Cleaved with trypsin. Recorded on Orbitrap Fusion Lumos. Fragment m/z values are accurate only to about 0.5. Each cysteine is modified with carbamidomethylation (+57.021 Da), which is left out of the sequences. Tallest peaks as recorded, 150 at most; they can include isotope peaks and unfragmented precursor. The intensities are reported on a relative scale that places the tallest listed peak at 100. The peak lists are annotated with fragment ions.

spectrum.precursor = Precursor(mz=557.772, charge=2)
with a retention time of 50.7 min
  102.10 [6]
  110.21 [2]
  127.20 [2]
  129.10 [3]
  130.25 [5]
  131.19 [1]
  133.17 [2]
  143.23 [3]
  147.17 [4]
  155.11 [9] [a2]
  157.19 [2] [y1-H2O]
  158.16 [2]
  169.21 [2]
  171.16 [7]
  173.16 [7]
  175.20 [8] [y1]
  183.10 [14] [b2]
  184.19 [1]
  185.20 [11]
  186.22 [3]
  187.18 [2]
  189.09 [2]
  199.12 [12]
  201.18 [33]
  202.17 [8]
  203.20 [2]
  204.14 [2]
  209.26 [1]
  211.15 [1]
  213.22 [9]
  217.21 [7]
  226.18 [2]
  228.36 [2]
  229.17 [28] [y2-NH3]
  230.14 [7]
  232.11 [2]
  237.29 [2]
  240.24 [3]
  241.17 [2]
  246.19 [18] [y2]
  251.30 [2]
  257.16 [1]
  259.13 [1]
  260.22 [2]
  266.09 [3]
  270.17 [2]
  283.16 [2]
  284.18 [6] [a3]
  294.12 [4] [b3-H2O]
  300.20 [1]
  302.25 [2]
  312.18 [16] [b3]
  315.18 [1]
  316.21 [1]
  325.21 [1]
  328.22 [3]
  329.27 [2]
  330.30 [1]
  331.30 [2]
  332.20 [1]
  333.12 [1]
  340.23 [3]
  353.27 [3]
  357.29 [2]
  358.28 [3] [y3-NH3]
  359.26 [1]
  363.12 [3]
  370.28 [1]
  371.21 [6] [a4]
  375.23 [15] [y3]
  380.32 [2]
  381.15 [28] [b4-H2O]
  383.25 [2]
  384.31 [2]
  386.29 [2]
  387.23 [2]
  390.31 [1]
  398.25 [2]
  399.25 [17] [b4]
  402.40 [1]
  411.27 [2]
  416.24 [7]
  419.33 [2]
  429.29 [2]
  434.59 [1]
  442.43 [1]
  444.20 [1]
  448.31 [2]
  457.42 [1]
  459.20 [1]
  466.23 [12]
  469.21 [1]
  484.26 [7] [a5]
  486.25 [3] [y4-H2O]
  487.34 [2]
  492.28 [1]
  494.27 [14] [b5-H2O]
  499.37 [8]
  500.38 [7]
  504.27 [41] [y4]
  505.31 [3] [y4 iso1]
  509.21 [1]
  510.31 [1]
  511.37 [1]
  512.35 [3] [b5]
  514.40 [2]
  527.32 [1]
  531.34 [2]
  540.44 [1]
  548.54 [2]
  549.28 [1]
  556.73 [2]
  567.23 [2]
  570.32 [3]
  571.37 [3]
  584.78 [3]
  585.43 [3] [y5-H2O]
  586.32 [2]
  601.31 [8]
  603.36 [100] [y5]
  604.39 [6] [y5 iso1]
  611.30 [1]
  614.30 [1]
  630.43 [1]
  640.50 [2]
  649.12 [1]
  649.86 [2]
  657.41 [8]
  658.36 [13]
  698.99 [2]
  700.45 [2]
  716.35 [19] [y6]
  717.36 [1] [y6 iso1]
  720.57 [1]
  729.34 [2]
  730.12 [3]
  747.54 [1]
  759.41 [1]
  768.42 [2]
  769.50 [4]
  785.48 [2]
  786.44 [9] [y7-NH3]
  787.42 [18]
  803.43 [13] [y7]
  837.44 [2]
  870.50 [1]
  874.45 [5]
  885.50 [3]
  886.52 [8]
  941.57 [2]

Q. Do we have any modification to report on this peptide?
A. Yes, the peptide is modified: cyclisation to pyroglutamate on the N-terminus.

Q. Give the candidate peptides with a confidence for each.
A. (-17.03)-QAESIVEEAR
Assignment confidence: 99%

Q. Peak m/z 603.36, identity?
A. m/z 603.36: y5, the last 5 residues (VEEAR), charge 1+.

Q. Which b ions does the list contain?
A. b2, b3, b4 and b5.

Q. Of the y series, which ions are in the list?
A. y1, y2, y3, y4, y5, y6 and y7.

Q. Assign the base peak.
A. The annotation at m/z 603.36 is y5, which stands for the last 5 residues (VEEAR), charge 1+.